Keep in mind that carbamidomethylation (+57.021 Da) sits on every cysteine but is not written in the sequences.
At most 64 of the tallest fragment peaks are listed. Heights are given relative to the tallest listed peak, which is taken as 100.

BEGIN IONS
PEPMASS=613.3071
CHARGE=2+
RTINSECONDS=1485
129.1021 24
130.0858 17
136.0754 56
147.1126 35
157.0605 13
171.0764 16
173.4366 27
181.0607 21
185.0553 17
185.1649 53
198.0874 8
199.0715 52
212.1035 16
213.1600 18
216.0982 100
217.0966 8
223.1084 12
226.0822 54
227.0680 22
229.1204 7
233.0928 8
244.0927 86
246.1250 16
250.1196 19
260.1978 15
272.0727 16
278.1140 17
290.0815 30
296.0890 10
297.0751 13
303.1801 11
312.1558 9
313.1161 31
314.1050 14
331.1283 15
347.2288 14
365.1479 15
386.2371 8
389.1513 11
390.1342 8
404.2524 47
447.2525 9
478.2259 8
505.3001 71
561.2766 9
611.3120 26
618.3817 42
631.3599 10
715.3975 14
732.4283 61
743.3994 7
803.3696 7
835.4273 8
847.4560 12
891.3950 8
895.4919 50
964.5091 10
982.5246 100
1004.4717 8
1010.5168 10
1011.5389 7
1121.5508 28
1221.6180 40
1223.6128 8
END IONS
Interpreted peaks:
m/z 129.1021: y1-H2O
m/z 130.0858: y1-NH3
m/z 136.0754: Y immonium
m/z 147.1126: y1
m/z 216.0982: a2
m/z 226.0822: b2-H2O
m/z 227.0680: b2-NH3
m/z 244.0927: b2
m/z 250.1196: int. YN-CO
m/z 260.1978: y2
m/z 278.1140: int. YN
m/z 313.1161: b3-H2O
m/z 331.1283: b3
m/z 347.2288: y3
m/z 365.1479: int. SYN
m/z 386.2371: y4-H2O
m/z 404.2524: y4
m/z 505.3001: y5
m/z 618.3817: y6
m/z 715.3975: y7-NH3
m/z 732.4283: y7
m/z 895.4919: y8
m/z 964.5091: y9-H2O
m/z 982.5246: y9
Putative IDs:
1. NESYNLTGSIK, 99%
Modifications: none
Theoretical neutral mass: 1224.5986 Da
Precursor error: +0.8 ppm
Intensity explained: 60%
Cleavages seen: 9 of 10
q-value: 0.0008
Protein: Pyridoxal-phosphate dependent protein (srpG2, D5RAF5)
Taxon: Fusobacterium nucleatum
Precursor neutral mass: 1224.600 Da
Order not fixed by the main ion series: N1-E2

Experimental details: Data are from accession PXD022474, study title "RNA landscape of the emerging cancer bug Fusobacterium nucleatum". The origin of the sample is Fusobacterium nucleatum subsp. nucleatum ATCC 23726. Cleavage enzyme: trypsin. Measured on Orbitrap Fusion (HCD).